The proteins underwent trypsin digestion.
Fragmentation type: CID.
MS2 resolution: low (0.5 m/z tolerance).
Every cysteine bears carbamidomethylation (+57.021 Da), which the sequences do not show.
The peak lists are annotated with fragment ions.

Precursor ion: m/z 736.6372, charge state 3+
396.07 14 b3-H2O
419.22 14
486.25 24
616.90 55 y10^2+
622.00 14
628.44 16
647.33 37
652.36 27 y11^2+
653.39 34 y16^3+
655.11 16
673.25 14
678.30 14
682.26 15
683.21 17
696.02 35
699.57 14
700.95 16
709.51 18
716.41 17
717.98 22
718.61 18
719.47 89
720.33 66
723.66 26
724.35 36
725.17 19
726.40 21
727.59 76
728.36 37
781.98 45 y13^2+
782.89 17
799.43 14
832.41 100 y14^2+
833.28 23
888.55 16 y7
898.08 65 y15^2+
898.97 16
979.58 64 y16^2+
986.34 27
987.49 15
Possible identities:
  YSYMTVCAPSCHDCSTLR (prob. 90%)
Error: -0.3 ppm | Share of listed intensity explained: 34% | Neutral mass: 2206.890 Da | Residues the ladder does not order: Y1-S2, V6-C7, P9-C11, H12-R18